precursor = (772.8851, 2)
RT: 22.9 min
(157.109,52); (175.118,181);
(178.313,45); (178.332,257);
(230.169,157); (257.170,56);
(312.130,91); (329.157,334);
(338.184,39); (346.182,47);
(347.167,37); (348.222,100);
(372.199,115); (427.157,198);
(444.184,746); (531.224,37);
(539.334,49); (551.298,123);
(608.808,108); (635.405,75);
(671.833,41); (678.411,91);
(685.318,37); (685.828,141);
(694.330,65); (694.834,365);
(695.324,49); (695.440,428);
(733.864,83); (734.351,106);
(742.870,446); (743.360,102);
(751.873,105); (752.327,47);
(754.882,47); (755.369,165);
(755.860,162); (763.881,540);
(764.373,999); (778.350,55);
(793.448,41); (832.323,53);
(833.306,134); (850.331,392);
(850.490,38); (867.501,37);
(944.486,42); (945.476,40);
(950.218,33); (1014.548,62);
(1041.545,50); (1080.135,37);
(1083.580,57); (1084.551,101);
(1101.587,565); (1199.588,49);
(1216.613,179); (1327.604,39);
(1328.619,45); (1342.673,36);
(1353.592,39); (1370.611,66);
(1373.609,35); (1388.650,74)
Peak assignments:
y1: 175.118
y2: 338.184
y3: 695.440
y6: 1014.548
y7: 1101.587
y7++: 551.298
y8: 1216.613
y8++: 608.808
y10: 1388.650
y10++: 694.834
b3: 329.157
b4: 444.184
b8: 850.331
b10++: 685.828
y1-H2O: 157.109
y3-NH3: 678.411
y4-NH3: 793.448
y7-H2O: 1083.580
y7-NH3: 1084.551
y8-NH3: 1199.588
b3-NH3: 312.130
b4-NH3: 427.157
b8-H2O: 832.323
b8-NH3: 833.306
prec-H2O++: 763.881
prec-NH3++: 764.373
whole tag: 230.169
Candidates:
1. RGDDSFGDK[TMT6plex]YR (very high)
Modifications: a TMT 6/10/11-plex tag on K9 | Elemental formula: C63[13C]4H102N19[15N]O22 | Calculated monoisotopic mass: 1543.7582 Da | Error: -1.7 ppm | Matched intensity: 69% | Backbone bonds with an ion: 7 of 10 | Source protein: Eukaryotic translation initiation factor 4B (EIF4B, P23588) | Precursor neutral mass: 1543.756 Da | Order taken from the database: G2-D3, F6-D8

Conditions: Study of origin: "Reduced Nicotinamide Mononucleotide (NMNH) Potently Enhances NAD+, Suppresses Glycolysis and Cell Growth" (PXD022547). Species sampled: Homo sapiens. Experimental condition: material: cultured cells. Protease used: trypsin. Precursors were fragmented using HCD; instrument: Orbitrap Fusion Lumos.